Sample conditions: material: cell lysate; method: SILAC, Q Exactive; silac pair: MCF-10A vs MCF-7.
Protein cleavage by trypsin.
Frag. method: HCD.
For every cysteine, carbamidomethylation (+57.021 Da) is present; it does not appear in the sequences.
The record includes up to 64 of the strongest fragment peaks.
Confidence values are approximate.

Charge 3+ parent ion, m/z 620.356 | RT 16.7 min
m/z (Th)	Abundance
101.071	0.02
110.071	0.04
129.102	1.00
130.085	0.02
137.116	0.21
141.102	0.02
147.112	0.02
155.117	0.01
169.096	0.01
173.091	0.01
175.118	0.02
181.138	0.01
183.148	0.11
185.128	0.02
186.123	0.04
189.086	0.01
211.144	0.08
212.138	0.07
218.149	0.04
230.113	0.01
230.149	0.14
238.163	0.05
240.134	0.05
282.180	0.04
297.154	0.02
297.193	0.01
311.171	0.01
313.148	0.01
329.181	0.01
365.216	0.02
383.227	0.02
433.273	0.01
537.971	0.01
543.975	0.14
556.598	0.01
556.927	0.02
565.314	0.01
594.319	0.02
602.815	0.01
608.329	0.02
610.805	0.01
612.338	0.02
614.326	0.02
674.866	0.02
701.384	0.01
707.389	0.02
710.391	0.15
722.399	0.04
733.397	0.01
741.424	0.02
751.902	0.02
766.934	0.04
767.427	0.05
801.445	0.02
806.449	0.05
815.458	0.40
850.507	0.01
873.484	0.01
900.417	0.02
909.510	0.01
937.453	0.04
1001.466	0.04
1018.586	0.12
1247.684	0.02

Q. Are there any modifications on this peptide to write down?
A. No.

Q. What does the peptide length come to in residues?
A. A total of 18 residues.

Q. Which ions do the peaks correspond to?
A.
147.112: y1
218.149: y2
433.273: y4
722.399: y7
850.507: y8
1018.586: y10
1247.684: y12
674.866: y13 2+
710.391: y14 2+
766.934: y15 2+
815.458: y16 2+
543.975: y16 3+
230.149: b2
129.102: y1-H2O
130.085: y1-NH3
565.314: y11-NH3 2+
701.384: y14-H2O 2+
806.449: y16-H2O 2+
212.138: b2-H2O
282.180: internal-PLA
297.154: internal-QPA
297.193: internal-PAK
383.227: internal-PLAT
101.071: Q immonium

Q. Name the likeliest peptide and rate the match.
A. TKPLATTQPAKTSTSKAK, probability 99%